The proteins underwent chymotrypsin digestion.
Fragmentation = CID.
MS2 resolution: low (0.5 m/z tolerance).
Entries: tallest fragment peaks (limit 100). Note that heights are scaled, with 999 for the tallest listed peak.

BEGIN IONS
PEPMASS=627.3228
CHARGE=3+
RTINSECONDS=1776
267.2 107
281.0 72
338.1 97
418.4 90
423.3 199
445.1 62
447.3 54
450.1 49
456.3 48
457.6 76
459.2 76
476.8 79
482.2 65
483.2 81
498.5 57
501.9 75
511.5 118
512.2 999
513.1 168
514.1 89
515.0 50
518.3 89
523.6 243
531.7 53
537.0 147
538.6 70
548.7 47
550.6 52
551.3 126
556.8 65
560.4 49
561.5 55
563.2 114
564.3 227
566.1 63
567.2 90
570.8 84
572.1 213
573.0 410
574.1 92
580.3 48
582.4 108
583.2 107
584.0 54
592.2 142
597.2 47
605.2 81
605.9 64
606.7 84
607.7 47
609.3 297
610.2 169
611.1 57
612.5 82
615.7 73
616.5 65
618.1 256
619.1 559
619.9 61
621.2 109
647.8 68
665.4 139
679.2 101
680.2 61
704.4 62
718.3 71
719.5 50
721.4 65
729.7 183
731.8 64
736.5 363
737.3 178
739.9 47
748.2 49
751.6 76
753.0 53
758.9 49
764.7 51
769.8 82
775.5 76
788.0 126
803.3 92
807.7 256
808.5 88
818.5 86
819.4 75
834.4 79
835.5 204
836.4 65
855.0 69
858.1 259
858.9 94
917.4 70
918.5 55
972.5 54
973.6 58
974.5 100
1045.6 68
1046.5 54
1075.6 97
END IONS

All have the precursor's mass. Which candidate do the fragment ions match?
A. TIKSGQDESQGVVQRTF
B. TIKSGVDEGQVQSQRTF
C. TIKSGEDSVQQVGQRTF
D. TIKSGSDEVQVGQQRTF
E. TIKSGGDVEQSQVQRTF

D, i.e. TIKSGSDEVQVGQQRTF.

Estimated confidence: firm, 99%
Peaks accounted for: y2 267.2 | y7++ 418.4 | y3 423.3 | y8++ 482.2 | y4 551.3 | b11++ 573.0 | b13++ 665.4 | y5 679.2 | b14++ 729.7 | y6 736.5 | y6 iso1 737.3 | y14++ 769.8 | b15++ 807.7 | b8 or y7-NH3 818.5 | y7 835.5 | y7 iso1 836.4 | b16++ 858.1 | b9 917.4 | b10 1045.6 | b10 iso1 1046.5